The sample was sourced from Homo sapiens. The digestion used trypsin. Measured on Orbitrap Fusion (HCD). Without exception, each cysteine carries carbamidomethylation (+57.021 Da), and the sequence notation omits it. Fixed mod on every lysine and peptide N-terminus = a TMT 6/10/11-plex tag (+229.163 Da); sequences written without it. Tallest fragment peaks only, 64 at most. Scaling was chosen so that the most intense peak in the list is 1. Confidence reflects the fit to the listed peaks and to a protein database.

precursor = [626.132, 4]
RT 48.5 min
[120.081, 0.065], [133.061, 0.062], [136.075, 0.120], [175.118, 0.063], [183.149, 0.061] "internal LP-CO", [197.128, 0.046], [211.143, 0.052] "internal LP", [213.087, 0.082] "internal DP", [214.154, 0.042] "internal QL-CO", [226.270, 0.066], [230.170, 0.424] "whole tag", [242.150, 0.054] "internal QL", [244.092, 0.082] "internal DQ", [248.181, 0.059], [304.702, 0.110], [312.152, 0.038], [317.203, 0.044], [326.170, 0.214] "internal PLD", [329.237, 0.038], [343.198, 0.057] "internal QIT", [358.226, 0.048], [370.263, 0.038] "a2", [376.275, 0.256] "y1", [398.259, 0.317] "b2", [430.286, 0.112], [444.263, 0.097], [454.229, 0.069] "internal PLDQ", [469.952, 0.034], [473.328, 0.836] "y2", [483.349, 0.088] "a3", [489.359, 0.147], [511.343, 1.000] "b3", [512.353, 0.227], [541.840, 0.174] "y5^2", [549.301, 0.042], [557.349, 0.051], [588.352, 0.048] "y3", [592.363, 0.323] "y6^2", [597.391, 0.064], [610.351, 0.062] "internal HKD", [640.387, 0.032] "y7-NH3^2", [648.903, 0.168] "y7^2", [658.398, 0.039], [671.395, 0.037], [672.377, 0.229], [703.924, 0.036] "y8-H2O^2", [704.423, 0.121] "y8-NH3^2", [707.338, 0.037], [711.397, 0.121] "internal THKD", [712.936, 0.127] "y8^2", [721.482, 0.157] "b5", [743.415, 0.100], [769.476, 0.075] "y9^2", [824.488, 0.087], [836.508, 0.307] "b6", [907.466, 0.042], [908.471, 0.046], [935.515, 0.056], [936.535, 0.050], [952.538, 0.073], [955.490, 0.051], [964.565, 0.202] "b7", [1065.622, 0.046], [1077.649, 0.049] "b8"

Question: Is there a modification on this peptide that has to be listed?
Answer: Nope.

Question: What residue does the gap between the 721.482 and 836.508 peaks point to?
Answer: Observed difference: 115.026. Matching residue: aspartate (D). Residue mass: 115.027.

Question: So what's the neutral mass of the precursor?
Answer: Computed: 2500.499 Da. Method: (m/z − 1.00728) × 4.

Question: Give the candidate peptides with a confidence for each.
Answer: PALPLDQLQITHKDPK 99%

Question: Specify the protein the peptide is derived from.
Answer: Activating signal cointegrator 1 complex subunit 2 (ASCC2, Q9H1I8), residues 2 to 17.

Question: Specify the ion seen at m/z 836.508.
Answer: The peak at m/z 836.508 comes from b6, that is, the first 6 residues (PALPLD), charge 1+.

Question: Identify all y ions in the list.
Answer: y1, y2, y3, y5, y6, y7, y8 and y9.

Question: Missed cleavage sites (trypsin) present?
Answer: 1 altogether: after K13.